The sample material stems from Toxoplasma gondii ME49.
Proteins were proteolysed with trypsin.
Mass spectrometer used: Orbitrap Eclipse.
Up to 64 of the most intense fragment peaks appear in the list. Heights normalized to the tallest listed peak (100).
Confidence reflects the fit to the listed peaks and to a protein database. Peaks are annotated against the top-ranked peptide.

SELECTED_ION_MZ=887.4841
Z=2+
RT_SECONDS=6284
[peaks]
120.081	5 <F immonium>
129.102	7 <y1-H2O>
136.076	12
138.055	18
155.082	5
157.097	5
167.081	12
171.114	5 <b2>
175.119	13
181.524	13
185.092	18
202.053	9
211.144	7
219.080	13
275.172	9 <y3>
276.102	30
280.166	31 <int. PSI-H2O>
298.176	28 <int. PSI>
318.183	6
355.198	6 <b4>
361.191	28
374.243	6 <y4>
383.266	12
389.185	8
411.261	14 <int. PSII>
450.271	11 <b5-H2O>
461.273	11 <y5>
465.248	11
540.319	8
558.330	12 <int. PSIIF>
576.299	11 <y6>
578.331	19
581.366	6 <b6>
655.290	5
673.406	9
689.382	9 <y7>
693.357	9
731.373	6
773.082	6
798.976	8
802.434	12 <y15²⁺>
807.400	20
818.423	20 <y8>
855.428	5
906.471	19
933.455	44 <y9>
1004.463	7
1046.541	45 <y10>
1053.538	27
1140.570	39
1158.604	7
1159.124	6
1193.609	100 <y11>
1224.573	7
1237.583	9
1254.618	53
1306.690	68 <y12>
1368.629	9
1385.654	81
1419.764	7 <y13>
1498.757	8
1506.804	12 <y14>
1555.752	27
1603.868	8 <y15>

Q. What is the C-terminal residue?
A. K = lysine.

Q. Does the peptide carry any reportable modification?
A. No, none to report.

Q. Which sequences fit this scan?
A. {"VAPSIIFIDEIDSVGAK": "99%"}

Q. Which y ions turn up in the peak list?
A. y3, y4, y5, y6, y7, y8, y9, y10, y11, y12, y13, y14 and y15.